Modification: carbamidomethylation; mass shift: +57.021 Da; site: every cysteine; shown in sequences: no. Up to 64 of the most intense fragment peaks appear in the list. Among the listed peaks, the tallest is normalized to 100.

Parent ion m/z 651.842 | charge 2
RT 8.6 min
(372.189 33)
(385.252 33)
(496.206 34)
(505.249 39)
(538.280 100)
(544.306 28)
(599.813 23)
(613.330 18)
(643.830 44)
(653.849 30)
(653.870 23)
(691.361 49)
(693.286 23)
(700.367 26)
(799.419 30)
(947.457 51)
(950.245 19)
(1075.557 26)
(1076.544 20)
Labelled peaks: 372.19 y7-H2O^2 | 505.25 b10-H2O^2 | 538.28 y10^2 | 613.33 b6 | 700.37 b7 | 799.42 b8 | 947.46 y9 | 1075.56 y10
Putative peptide: NIKGEASVNNTR
Assignment confidence: 0.90
Molecular formula: C52H91N19O20
Calculated mass: 1301.6688 Da
Share of listed intensity explained: 50%
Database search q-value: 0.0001
Neutral mass: 1301.669 Da

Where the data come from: The sample was taken from Flavobacterium johnsoniae. Experimental condition: medium: CYE medium. Digestion protease: trypsin. Spectra from timsTOF Pro.